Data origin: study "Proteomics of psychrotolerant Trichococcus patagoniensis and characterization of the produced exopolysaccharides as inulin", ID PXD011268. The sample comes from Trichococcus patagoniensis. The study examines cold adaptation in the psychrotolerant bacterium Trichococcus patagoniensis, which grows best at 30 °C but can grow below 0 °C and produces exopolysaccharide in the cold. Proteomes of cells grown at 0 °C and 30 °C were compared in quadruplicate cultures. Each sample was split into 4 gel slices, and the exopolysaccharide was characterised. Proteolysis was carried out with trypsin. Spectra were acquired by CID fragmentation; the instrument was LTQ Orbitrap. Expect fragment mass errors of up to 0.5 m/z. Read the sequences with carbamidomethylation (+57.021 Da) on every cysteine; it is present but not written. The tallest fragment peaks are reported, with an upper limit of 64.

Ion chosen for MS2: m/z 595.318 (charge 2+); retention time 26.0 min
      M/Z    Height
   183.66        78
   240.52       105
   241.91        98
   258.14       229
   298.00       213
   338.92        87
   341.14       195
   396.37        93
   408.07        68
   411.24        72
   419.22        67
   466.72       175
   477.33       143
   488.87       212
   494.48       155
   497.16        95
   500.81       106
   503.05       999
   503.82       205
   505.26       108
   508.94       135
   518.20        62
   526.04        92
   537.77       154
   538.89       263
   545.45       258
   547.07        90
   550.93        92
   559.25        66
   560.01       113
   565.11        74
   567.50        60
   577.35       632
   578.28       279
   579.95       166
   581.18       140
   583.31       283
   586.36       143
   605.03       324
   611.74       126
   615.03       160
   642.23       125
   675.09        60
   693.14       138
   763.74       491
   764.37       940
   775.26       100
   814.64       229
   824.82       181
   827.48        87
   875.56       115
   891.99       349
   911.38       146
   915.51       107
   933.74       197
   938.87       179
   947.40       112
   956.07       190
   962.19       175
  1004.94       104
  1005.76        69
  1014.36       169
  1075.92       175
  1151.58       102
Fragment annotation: 693.14 [y_6], 764.37 [y_7], 891.99 [y_8], 503.05 [y_9++], 538.89 [y_10++], 298.00 [b_3], 497.16 [b_5], 675.09 [y_6-H2O], 408.07 [b_4-H2O], 586.36 [prec-H2O++]
Possible peptides:
1. IALQADGTWSK (confidence 99%)
Modified residues: none
Molecular formula: C53H84N14O17
Calculated monoisotopic mass: 1188.6139 Da
Backbone bonds with an ion: 5 of 10
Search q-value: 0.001
Source protein: Glycine--tRNA ligase beta subunit (glyS, A0A2T5IKB5)
Position in protein: 78-88
Neutral mass: 1188.621 Da
Stretches of unproven order: D6-K11